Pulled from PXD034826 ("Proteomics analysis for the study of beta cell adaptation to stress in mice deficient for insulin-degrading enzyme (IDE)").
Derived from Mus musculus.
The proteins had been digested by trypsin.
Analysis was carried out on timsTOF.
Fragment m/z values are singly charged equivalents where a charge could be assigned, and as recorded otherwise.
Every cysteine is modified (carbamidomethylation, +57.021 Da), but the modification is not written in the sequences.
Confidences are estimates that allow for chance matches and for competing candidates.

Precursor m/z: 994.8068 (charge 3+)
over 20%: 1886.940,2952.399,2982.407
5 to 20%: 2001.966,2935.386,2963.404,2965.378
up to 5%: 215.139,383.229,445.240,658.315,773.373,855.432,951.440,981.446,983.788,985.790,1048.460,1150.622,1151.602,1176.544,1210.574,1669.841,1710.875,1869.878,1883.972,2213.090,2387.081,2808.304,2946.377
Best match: GFGGVQVSPPNENVVVHNPSRPWWER plus a calcium ion in place of two protons (+37.947 Da), site not determined (confidence 40%)
Neutral mass: 2981.399 Da
Peak labels: 658.315 -> y4-18; 773.373 -> y5; 1210.574 -> y9-17; 1869.878 -> b18; 2808.304 -> b25; 2982.407 -> precursor